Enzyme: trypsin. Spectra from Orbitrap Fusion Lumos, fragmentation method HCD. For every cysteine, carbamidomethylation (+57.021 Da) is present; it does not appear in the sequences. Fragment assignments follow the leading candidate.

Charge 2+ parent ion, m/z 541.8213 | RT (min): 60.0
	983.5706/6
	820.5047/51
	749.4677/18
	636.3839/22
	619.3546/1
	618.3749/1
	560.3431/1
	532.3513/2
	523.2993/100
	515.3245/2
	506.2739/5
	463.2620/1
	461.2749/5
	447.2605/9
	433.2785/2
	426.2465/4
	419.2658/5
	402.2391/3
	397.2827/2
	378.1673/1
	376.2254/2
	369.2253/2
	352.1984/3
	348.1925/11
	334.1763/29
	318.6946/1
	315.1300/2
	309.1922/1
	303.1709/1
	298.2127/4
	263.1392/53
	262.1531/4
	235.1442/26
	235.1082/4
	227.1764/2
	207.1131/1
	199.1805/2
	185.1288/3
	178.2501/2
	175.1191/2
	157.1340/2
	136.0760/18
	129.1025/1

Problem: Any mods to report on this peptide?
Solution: The answer is no.

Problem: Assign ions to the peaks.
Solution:
m/z 175.1191: y1 +R
m/z 369.2253: y3 +PP
m/z 426.2465: y4 +G
m/z 523.2993: y5 +P
m/z 262.1531: y5(2+)
m/z 636.3839: y6 +L
m/z 318.6946: y6(2+)
m/z 749.4677: y7 +L
m/z 820.5047: y8 +A
m/z 983.5706: y9 +Y
m/z 263.1392: b2 +VY
m/z 334.1763: b3 +A
m/z 447.2605: b4 +L
m/z 560.3431: b5 +L
m/z 352.1984: y3-NH3
m/z 506.2739: y5-NH3
m/z 619.3546: y6-NH3
m/z 402.2391: y8-NH3(2+)
m/z 235.1442: a2
m/z 419.2658: a4
m/z 532.3513: a5
m/z 157.1340: internal AL-CO
m/z 185.1288: internal AL
m/z 199.1805: internal LL-CO
m/z 207.1131: internal YA-CO
m/z 227.1764: internal LL
m/z 235.1082: internal YA
m/z 298.2127: internal ALL
m/z 348.1925: internal YAL
m/z 461.2749: internal YALL
m/z 136.0760: imm Y

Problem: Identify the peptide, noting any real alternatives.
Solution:
1) VYALLPGPPR (99%)

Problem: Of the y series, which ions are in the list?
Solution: y1, y3, y4, y5, y6, y7, y8 and y9.

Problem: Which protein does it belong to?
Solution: Putative competence-damage inducible protein (cinA, Q2RKI6), residues 145 to 154 (shared; other genes: 2).

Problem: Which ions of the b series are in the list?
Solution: b2, b3, b4 and b5.

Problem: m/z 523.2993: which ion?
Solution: At m/z 523.2993: y5, corresponding to the last 5 residues (PGPPR), charge 1+.